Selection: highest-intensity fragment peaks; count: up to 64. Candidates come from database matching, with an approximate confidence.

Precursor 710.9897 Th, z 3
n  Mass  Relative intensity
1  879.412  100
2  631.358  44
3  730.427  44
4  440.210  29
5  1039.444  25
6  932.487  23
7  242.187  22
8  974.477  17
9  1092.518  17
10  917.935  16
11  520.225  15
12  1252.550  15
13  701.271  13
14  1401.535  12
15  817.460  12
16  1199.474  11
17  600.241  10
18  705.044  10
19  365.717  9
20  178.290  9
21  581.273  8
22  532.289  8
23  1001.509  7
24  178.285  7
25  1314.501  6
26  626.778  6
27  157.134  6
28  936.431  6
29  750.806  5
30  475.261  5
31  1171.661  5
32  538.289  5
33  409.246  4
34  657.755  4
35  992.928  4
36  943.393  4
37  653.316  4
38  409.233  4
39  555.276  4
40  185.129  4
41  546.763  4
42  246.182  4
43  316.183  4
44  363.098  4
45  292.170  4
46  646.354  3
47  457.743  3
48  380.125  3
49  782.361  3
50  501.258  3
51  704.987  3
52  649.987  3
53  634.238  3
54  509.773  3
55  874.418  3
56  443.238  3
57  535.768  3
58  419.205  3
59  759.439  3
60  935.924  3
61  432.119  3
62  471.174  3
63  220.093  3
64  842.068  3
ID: RFDIVVSDC[+57.0215]C[+57.0215]PEDEYVK
How sure: 99%
Modified residues: carbamidomethylation on C9 and carbamidomethylation on C10; Chemical formula: C91H139N23O32S2; Mass error: +3.5 ppm; Share of listed intensity explained: 74%; Cleavages seen: 14 of 16; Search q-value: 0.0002; Protein: Deoxyribose operon repressor (deoR, P0ACK7); Organism: Escherichia coli; Measured neutral mass: 2129.947 Da
Marked peaks: 246.18: y2, 316.18: b5²⁺, 363.10: internal SDC[+57.0215], 365.72: b6²⁺, 409.23: b7²⁺, 409.25: y3, 419.21: b3, 440.21: y7²⁺, 457.74: b8-H2O²⁺, 471.17: internal PEDE, 475.26: internal FDIV, 520.23: y8²⁺, 532.29: b4, 538.29: y4, 546.76: b9²⁺, 600.24: y9²⁺, 626.78: b10²⁺, 631.36: b5, 634.24: internal PEDEY, 653.32: y5, 657.76: y10²⁺, 701.27: y11²⁺, 704.99: prec-H2O³⁺, 730.43: b6, 750.81: y12²⁺, 782.36: y6, 817.46: b7, 879.41: y7, 932.49: b8, 943.39: b15²⁺, 992.93: b16²⁺, 1039.44: y8, 1092.52: b9, 1199.47: y9, 1252.55: b10, 1314.50: y10, 1401.54: y11

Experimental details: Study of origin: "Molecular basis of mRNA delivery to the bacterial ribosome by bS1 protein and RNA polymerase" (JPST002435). The sample was taken from Escherichia coli. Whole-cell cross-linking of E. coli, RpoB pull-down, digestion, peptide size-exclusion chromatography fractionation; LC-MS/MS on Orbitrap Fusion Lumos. Conditions of this sample: fraction: peptide SEC fraction 9. Digestion enzyme: trypsin. Run on Orbitrap Fusion Lumos, fragmented with HCD.